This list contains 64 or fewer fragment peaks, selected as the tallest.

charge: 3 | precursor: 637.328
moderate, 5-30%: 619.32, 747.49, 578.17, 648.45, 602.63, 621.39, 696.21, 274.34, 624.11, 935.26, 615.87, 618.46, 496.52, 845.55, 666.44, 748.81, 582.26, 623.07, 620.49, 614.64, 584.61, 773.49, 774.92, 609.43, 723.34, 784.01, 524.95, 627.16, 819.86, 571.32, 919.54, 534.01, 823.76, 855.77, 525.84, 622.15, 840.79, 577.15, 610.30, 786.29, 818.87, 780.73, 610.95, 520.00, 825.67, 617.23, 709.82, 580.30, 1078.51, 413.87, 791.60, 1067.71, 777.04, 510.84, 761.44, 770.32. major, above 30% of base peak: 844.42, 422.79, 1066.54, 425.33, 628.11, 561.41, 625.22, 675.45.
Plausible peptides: {"AKADYVALSFPVSGDDVR": 0.99}
Chemical formula: C85H132N22O28
Calculated monoisotopic mass: 1908.9581 Da
Intensity explained: 38%
Backbone bonds with an ion: 6 of 17
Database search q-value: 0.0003
Stretches of unproven order: A1-S9, V12-S13, G14-D15, V17-R18
Identified fragments: 844.42: y8, 422.79: y8(2+), 1066.54: b10, 561.41: y5, 675.45: b13(2+), 747.49: y7, 648.45: y6 or b6, 274.34: y2, 496.52: y9(2+), 845.55: y8+i, 623.07: b12-H2O(2+) or y12-H2O(2+), 919.54: b9, 534.01: b10(2+), 1067.71: b10+i, 761.44: b15(2+)

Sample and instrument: The study's record names Bathymodiolus thermophilus and Bathymodiolus azoricus. Sample conditions: material: gill tissue. Digestion was done with trypsin. MS2 resolution: low (0.5 m/z tolerance).